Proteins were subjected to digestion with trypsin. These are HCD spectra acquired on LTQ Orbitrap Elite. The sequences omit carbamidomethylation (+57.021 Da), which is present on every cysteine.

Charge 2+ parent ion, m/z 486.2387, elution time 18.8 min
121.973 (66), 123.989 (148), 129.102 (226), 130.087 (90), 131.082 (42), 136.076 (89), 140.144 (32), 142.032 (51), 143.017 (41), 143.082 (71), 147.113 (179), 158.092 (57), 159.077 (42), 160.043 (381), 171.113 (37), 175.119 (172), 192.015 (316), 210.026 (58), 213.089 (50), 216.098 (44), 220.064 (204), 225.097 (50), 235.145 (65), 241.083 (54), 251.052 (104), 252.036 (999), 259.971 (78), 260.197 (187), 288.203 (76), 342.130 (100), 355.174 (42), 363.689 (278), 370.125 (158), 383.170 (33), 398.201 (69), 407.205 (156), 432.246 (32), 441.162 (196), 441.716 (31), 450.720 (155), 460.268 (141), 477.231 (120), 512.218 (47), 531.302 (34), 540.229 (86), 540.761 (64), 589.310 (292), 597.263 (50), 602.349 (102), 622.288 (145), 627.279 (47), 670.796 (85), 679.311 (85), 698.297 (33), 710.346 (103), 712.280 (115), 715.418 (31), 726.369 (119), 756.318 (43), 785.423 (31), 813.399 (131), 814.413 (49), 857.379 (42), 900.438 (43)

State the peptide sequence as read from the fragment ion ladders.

Precursor m/z = 486.2387, charge = 2+, neutral mass = 970.463 Da.

We read the y series from the C-terminus, starting from water plus a proton (19.018):
y1 175.119: +156.101 = R
y3 460.268: +285.149 = a gap that may be E + R, or V + W (this step gives no order)
y4 589.310: +129.042 = E
y5 726.369: +137.059 = H
y6 813.399: +87.030 = S
y7 900.438: +87.039 = S
The last y ion falls 71.03 short of MH+, which corresponds to A

b ladder from the N-terminus, baseline proton = 1.007:
b2 159.077: +158.070 = a gap that may be A + S, or G + T (this step gives no order)
b4 383.170: +224.093 = a gap that may be H + S (this step gives no order)
b5 512.218: +129.048 = E
b6 698.297: +186.079 = W
Mass difference, last b ion to MH+ minus H2O: 255.16 = a gap that may be R + V (this step gives no order)

Joining the ladders at b 698.297 and y 175.119: 99.06 = V

Sequence matched: ASSHEWVR (theoretical mass 970.462 Da).

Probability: 99%
Assignments: [(175.119, "y1"), (460.268, "y3"), (589.310, "y4"), (726.369, "y5"), (363.689, "y5^2"), (813.399, "y6"), (407.205, "y6^2"), (900.438, "y7"), (450.720, "y7^2"), (159.077, "b2"), (383.170, "b4"), (512.218, "b5"), (698.297, "b6"), (158.092, "y1-NH3"), (355.174, "y5-NH3^2"), (398.201, "y6-H2O^2"), (441.716, "y7-H2O^2"), (131.082, "a2"), (477.231, "prec-H2O^2")]